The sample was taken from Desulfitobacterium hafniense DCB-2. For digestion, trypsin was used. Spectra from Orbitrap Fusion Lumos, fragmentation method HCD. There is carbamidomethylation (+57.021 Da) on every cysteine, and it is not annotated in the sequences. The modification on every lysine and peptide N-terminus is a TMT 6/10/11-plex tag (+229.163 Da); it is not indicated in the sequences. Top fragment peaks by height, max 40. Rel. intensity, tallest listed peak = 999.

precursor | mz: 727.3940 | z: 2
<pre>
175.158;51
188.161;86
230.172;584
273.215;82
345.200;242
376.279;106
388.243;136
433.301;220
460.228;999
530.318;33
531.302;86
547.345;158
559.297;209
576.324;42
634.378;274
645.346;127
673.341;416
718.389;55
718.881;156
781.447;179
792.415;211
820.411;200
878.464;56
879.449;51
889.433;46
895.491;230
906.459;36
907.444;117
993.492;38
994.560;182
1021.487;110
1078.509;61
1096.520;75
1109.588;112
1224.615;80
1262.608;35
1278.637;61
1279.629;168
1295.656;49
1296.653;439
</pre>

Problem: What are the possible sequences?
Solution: DDVNFSNGK
ID confidence: 99%

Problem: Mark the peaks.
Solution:
230.172: tag ion
345.200: b1
376.279: y1
433.301: y2
460.228: b2
530.318: y3-NH3
531.302: a3
547.345: y3
559.297: b3
634.378: y4
645.346: a4
673.341: b4
718.389: parent-H2O²⁺
718.881: parent-NH3²⁺
781.447: y5
792.415: a5
820.411: b5
878.464: y6-NH3
879.449: a6
889.433: b6-H2O
895.491: y6
907.444: b6
993.492: a7
994.560: y7
1021.487: b7
1078.509: b8
1109.588: y8